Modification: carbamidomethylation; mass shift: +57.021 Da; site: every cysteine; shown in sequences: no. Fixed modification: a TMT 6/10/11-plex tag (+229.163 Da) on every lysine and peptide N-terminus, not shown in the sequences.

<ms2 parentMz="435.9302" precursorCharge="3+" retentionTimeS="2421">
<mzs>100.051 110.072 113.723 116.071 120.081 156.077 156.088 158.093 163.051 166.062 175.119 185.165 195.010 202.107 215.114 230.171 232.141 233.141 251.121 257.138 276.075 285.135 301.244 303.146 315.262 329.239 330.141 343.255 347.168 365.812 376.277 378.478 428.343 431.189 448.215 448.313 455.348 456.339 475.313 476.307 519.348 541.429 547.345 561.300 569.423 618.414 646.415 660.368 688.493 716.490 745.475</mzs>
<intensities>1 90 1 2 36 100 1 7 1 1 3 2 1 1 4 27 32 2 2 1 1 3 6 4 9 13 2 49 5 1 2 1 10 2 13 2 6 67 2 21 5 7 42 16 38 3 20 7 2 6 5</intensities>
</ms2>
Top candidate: VFAVVITDGR
Estimated confidence: 99%
Cleavages seen: 9 of 9 | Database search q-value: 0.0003 | Protein match: Collagen alpha-2(VI) chain (COL6A2, P12110) | Organism: Homo sapiens | Observed mass: 1304.769 Da
Fragment assignments: b3 (547.35) | imm(F) (120.08) | y2 (232.14) | cleaved tag (230.17) | b2 (476.31) | b4 (646.42) | y5 (561.30) | b1 (329.24) | y4 (448.22) | y1-NH3 (158.09) | y6 (660.37) | a1 (301.24) | b5 (745.48) | a3 (519.35) | y3 (347.17) | y2-NH3 (215.11) | a4 (618.41) | y1 (175.12) | y3-NH3 (330.14) | a2 (448.31) | y4-NH3 (431.19)

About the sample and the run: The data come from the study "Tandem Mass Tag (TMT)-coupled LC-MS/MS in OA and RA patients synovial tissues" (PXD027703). The sample was taken from Homo sapiens. The sample: run type: fraction series; material: synovial tissue; mixed groups: rheumatoid arthritis pools and osteoarthritis pools; extract: high pH reversed-phase peptide fraction. Protein cleavage by trypsin. Measured on Q Exactive (HCD).